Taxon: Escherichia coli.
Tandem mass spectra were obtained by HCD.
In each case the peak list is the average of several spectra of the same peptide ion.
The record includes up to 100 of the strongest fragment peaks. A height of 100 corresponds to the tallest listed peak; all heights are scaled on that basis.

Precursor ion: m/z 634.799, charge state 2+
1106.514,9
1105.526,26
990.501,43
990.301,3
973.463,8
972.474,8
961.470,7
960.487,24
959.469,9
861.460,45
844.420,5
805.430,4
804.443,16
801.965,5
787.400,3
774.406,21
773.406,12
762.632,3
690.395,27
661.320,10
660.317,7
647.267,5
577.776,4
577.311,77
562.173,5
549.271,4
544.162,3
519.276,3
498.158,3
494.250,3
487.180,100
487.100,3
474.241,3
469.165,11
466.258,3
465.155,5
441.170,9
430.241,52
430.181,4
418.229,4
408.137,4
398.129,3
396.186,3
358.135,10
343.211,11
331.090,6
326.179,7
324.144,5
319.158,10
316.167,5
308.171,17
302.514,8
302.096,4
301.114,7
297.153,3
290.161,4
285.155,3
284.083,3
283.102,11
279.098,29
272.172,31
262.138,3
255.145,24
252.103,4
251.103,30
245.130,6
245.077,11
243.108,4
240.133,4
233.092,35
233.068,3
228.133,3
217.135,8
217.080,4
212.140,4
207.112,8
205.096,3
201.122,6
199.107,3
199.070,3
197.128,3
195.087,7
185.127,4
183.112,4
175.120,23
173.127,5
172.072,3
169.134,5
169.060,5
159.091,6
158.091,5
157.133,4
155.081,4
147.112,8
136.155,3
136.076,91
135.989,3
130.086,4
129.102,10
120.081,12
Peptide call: YDEGNLFSAPR [almost certain, 99%]
PTMs: none; Molecular formula: C56H81N15O19; Explained intensity: 53%; Bonds covered: 10 of 10; Protein's organism: Escherichia coli; Stretches of unproven order: none
Fragment ions: y1 (175.120) | y2 (272.172) | y3 (343.211) | y4 (430.241) | y5 (577.311) | y6 (690.395) | y7 (804.443) | y8 (861.460) | y9 (990.501) | y10 (1105.526) | b2 (279.098) | b3 (408.137) | y1-NH3 (158.091) | y2-NH3 (255.145) | a2 (251.103) | internal GN (172.072) | internal DE-CO (217.080) | internal NL (228.133) | internal DE (245.077) | internal EGN-H2O (283.102) | internal DEG-H2O (284.083) | internal GNL (285.155) | internal EGN (301.114) | internal DEG (302.096) | immonium F (120.081) | immonium Y (136.076) | a2 iso1 (252.103) | y10 iso1 (1106.514)